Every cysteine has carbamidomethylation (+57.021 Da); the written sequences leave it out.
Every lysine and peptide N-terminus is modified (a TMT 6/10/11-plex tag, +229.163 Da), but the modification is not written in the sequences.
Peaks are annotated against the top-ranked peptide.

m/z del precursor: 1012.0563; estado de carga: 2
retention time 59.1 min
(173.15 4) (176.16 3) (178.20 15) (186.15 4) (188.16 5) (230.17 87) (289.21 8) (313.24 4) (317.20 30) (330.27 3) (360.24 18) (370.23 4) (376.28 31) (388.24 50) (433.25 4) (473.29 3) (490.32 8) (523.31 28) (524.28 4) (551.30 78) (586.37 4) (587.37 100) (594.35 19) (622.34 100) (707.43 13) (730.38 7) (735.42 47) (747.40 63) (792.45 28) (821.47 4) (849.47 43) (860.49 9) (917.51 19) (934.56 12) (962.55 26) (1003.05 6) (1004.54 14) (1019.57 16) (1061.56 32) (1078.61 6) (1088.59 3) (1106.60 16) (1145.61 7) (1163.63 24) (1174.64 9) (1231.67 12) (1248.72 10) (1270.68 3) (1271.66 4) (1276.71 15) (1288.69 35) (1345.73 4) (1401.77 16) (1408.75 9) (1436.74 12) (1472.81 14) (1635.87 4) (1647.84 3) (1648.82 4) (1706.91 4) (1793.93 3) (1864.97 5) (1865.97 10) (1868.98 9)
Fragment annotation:
| m/z | ion |
|---|---|
| 622.34 | b(4) |
| 587.37 | y(3) |
| 230.17 | tag ion |
| 551.30 | b(3) |
| 747.40 | y(4) |
| 388.24 | b(2) |
| 735.42 | b(5) |
| 849.47 | b(7) |
| 1288.69 | y(11) |
| 1061.56 | y(8) |
| 376.28 | y(1) |
| 317.20 | b(1) |
| 523.31 | a(3) |
| 792.45 | b(6) |
| 962.55 | b(8) |
| 1163.63 | b(11) |
| 594.35 | a(4) |
| 917.51 | y(6) |
| 360.24 | a(2) |
| 1106.60 | b(10) |
| 1401.77 | y(12) |
| 1019.57 | b(9) |
| 1276.71 | b(12) |
| 1004.54 | y(7) |
| 1472.81 | y(13) |
| 707.43 | a(5) |
| 934.56 | a(8) |
| 1436.74 | b(13) |
| 1231.67 | y(10) |
| 1248.72 | a(12) |
| 1408.75 | a(13) |
| 860.49 | y(5) |
| 1174.64 | y(9) |
| 289.21 | a(1) |
| 490.32 | y(2) |
| 1145.61 | b(11)-H2O |
| 730.38 | y(4)-NH3 |
| 1078.61 | a(10) |
| 1003.05 | prec-H2O 2+ |
| 1635.87 | y(14) |
| 1706.91 | y(15) |
| 370.23 | b(2)-H2O |
| 1271.66 | y(11)-NH3 |
| 821.47 | a(7) |
| 1647.84 | b(15) |
| 1270.68 | y(11)-H2O |
| 473.29 | y(2)-NH3 |
| 1088.59 | b(10)-H2O |
Candidates, best first: {"SAYALGGLGSGICPNK": "99%"}
Calculated monoisotopic mass: 2022.0974 Da | Share of listed intensity explained: 93% | Bond coverage: 15 of 15 | Protein match: Carbamoyl-phosphate synthase [ammonia], mitochondrial (Cps1, Q8C196) | Position in protein: 588-603 | Protein's organism: Mus musculus | Measured neutral mass: 2022.098 Da

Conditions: The sample material stems from Mus musculus. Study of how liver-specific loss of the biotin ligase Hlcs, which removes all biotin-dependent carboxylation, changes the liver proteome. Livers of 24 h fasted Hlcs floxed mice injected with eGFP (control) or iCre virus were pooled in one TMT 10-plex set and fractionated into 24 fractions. Sample details: run type: fraction series; material: liver; genotype: Hlcs floxed; time: 24 h fasted; tmt mix: eGFP-injected control and iCre-injected Hlcs liver knockout; fraction: 11. The peptides result from digestion with trypsin. The instrument was Orbitrap Fusion Lumos, and the fragmentation method was HCD.